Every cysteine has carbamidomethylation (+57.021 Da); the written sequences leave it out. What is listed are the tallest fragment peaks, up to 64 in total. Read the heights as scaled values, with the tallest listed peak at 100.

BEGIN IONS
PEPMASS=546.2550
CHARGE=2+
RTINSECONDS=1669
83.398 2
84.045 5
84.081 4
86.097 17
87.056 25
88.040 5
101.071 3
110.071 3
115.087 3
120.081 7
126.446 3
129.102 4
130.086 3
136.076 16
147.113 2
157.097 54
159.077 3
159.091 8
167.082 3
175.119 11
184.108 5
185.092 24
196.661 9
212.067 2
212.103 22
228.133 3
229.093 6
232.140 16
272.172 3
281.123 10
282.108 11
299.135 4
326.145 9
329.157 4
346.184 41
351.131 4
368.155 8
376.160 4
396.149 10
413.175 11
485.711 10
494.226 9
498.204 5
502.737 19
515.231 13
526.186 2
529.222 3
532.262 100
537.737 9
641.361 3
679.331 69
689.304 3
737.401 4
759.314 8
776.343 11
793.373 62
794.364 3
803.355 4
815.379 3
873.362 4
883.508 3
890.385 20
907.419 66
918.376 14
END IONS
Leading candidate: SPNNFWNGR
ID confidence: very high, 99%
Competing matches: none close
Formula: C48H66N16O14
Theoretical neutral mass: 1090.4944 Da
Mass error: +0.9 ppm
Share of listed intensity explained: 80%
Cleavages seen: 8 of 8
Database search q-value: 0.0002
From protein: F-actin-capping protein subunit alpha (SMACR_06334, A0A8S8ZZZ7)
Protein positions: 153-161
Precursor neutral mass: 1090.495 Da
Peptide ends: one end was not made by the enzyme
Fragment annotation: 175.119 = y1 | 232.140 = y2 | 346.184 = y3 | 532.262 = y4 | 679.331 = y5 | 793.373 = y6 | 907.419 = y7 | 502.737 = y8^2 | 185.092 = b2 | 299.135 = b3 | 413.175 = b4 | 329.157 = y3-17 | 515.231 = y4-17 | 776.343 = y6-17 | 890.385 = y7-17 | 494.226 = y8-17^2 | 167.082 = b2-18 | 281.123 = b3-18 | 282.108 = b3-17 | 396.149 = b4-17 | 157.097 = a2 | 537.737 = p-17^2 | 184.108 = int(PN-28) | 212.103 = int(PN) | 229.093 = int(NN) | 326.145 = int(PNN) | 376.160 = int(NNF) | 87.056 = N immonium | 120.081 = F immonium | 159.091 = W immonium

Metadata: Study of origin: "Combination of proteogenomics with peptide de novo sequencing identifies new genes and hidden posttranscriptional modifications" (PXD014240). Sampled organism(s): Sordaria macrospora. Conditions of this sample: strain: R19027 (wild type); genotype: wild type; genome: PRJNA391581; material: mycelium; time: 7 days; medium: BMM liquid medium; method: trypsin digestion, pH 8. Protein cleavage by trypsin.